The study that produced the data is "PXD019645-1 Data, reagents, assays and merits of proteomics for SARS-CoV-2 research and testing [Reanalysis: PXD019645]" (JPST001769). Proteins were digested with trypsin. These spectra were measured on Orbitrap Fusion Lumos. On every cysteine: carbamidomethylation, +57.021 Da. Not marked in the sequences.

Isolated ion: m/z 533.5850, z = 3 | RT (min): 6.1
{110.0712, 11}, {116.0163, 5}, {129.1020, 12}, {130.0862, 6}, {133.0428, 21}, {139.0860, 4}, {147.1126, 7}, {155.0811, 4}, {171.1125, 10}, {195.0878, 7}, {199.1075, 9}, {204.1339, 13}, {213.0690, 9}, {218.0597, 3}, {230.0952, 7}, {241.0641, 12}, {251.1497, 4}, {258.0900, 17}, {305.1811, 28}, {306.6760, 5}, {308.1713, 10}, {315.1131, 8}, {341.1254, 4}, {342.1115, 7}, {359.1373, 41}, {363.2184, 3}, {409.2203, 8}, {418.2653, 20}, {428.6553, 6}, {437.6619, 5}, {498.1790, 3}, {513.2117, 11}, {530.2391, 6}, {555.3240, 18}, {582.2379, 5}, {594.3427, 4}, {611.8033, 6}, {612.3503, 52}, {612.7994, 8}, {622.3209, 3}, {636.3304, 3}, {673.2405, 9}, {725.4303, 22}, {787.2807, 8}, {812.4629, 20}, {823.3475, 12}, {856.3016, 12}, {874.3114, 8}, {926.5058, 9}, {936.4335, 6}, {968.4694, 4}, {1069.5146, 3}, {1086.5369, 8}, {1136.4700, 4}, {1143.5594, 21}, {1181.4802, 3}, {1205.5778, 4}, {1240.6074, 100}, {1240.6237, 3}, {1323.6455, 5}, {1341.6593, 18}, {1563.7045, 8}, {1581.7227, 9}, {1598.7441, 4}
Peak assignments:
- 147.1126: y1
- 204.1339: y2
- 305.1811: y3
- 418.2653: y4
- 555.3240: y5
- 612.3503: y6
- 306.6760: y6 2+
- 725.4303: y7
- 363.2184: y7 2+
- 812.4629: y8
- 926.5058: y9
- 1086.5369: y10
- 1143.5594: y11
- 1240.6074: y12
- 1341.6593: y13
- 258.0900: b2
- 359.1373: b3
- 513.2117: b5
- 673.2405: b6
- 787.2807: b7
- 874.3114: b8
- 1181.4802: b11
- 129.1020: y1-H2O
- 130.0862: y1-NH3
- 1069.5146: y10-NH3
- 611.8033: y12-H2O 2+
- 1323.6455: y13-H2O
- 341.1254: b3-H2O
- 856.3016: b8-H2O
- 582.2379: b11-H2O 2+
- 133.0428: a1
- 230.0952: a2
- 1598.7441: prec
- 155.0811: internal PG
- 171.1125: internal LG
- 195.0878: internal GH
- 199.1075: internal PT
- 218.0597: internal GC
- 251.1497: internal HL
- 308.1713: internal LGH
- 315.1131: internal PGC
- 409.2203: internal GHLT
- 110.0712: imm. H
Best hit: CPTPGCNSLGHLTGK (prob. 95%)
Calculated mass: 1597.7341 Da
Explained intensity: 83%
Cleavages seen: 13 of 14
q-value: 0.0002
Order not shown by the fragments: C1-P2